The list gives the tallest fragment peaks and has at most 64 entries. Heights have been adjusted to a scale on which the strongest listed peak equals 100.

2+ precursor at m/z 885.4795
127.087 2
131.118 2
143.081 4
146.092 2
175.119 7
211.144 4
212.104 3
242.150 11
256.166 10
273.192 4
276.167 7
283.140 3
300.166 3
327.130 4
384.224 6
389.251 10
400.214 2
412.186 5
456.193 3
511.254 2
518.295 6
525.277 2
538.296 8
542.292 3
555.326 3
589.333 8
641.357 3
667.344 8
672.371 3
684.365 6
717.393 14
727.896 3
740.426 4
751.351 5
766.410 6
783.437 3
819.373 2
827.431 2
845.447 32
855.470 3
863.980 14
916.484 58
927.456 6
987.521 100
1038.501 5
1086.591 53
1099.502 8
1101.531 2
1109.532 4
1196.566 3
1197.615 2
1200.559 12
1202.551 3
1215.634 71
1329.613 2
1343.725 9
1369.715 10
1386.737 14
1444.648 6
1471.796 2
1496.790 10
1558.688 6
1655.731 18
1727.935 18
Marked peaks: 987.521 y9 | 1215.634 y11 | 916.484 y8 | 1086.591 y10 | 845.447 y7 | 717.393 y6 | 1386.737 y12 | 242.150 internal LQ | 1369.715 y12-NH3 | 1496.790 y13-H2O | 256.166 b3 | 389.251 y3 | 589.333 y5 | 667.344 b6-NH3 | 538.296 b5-NH3 | 276.167 y2 | 175.119 y1 | 684.365 b6 | 384.224 b4 | 518.295 y4 | 766.410 b7-NH3 | 143.081 b2 | 300.166 internal QK(carb) | 555.326 b5 | 783.437 b7 | 542.292 internal LQK(carb)E | 827.431 y7-H2O | 1197.615 y11-H2O
Candidates:
1. AALQK(carb)EVAAQQAELTR (90%)
Mods: carbamylation on K5 | Molecular formula: C74H128N24O26 | Monoisotopic mass: 1768.9432 Da | Precursor error: +0.7 ppm | Share of listed intensity explained: 73% | Backbone bonds with an ion: 14 of 15 | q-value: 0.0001 | From protein: B-type flagellin (fliC, P72151) | Residues: 110-125 | Measured neutral mass: 1768.944 Da | Order taken from the database: none

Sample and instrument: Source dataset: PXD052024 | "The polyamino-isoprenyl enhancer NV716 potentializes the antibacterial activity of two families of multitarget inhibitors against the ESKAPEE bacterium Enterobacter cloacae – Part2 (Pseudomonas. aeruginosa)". The sample was sourced from Pseudomonas aeruginosa BWHPSA046. Experimental condition: strain: PAO1; material: total cell lysate; extract: streptavidin enrichment of desthiobiotin-clicked proteins. The digestion used trypsin. Measurements were performed with Q Exactive Plus as the instrument. Processing: isotope clusters collapsed and converted to charge 1; other peaks left as measured.